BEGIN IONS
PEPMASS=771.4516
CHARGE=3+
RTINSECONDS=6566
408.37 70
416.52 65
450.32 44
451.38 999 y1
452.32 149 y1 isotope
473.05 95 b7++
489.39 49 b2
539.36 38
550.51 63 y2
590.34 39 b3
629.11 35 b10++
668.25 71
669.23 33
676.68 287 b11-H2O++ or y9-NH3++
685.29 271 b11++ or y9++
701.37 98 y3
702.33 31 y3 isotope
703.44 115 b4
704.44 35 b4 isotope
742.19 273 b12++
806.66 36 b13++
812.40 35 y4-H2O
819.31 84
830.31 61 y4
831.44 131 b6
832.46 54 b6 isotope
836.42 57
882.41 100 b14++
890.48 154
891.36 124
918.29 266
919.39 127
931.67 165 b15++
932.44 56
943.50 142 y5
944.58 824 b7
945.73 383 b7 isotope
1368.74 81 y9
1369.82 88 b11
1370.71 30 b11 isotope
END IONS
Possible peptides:
1) (tmtpro)-AITIAGIPQSIIEC(triox)VK(tmtpro) (90%)
Modified residues: a TMTpro tag on the N-terminus, trioxidation on C14 and a TMTpro tag on K16 | Molecular formula: C90[13C]14H180N20[15N]4O31S | Error: +0.5 ppm | Share of listed intensity explained: 80% | Source protein: Poly(rC)-binding protein 2 (PCBP2, Q15366)

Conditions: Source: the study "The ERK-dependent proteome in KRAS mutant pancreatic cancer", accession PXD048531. Derived from Homo sapiens. Experimental condition: material: cultured cells; health: pancreatic ductal adenocarcinoma (KRAS mutant); extract: total peptides (global proteome); multiplexed conditions: SCH772984 1 uM vs vehicle (DMSO), 1 h and 24 h; fraction: 16. Digestion of the proteins employed trypsin. The instrument was Orbitrap Fusion Lumos, and the fragmentation method was CID. The fragment scans are low resolution (about ±0.5 m/z).